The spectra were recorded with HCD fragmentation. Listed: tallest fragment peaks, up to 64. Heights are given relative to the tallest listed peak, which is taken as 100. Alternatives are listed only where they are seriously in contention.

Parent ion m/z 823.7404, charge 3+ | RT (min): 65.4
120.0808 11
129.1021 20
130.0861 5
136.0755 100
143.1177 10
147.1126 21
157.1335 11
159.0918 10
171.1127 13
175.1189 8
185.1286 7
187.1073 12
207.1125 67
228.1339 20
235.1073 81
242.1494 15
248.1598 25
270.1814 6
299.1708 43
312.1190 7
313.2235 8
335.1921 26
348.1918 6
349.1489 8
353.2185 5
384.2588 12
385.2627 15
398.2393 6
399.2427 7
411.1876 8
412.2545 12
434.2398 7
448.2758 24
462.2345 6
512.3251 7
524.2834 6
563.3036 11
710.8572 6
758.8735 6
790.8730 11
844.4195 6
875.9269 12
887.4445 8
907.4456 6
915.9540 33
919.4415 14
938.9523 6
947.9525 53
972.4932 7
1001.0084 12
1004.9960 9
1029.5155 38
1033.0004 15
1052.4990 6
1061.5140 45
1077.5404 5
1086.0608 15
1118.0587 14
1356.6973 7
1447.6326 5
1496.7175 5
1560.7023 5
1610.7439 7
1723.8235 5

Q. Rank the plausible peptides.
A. YALGGLGSGIC[+57.0215]PNRETLM[+15.9949]DLSTK, 99%

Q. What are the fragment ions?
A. 136.0755 (immonium Y), 235.1073 (b2), 207.1125 (a2), 947.9525 (y17²⁺), 1061.5140 (y20²⁺), 299.1708 (ALGG internal), 1029.5155 (y20-CH4SO²⁺), 915.9540 (y17-CH4SO²⁺), 335.1921 (y3), 248.1598 (y2), 448.2758 (y4), 147.1126 (y1), 129.1021 (y1-H2O), 228.1339 (LGG internal), 242.1494 (ALG internal), 1086.0608 (y21-CH4SO²⁺), 1033.0004 (y19²⁺), 919.4415 (y16²⁺), 1118.0587 (y21²⁺), 171.1127 (LG internal), 875.9269 (y15²⁺), 1001.0084 (y19-CH4SO²⁺), 790.8730 (y13²⁺), 563.3036 (y5), 157.1335 (AL-CO internal), 159.0918 (y3-H2O²⁺), 143.1177 (LG-CO internal), 887.4445 (y16-CH4SO²⁺), 185.1286 (AL internal), 434.2398 (a5), 462.2345 (b5), 710.8572 (y12²⁺), 758.8735 (y13-CH4SO²⁺), 348.1918 (b3), 938.9523 (y17-H2O²⁺), 907.4456 (y8-NH3), 130.0861 (y1-NH3)

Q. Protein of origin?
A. Carbamoyl-phosphate synthase [ammonia], mitochondrial (CPS1, P31327), residues 590 to 612.

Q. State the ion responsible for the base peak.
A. Ion: immonium Y. m/z: 136.0755. Corresponds to the immonium ion of tyrosine.

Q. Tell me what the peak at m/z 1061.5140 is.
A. Peak at m/z 1061.5140, assigned y20²⁺: the last 20 residues (GGLGSGICPNRETLMDLSTK), charge 2+.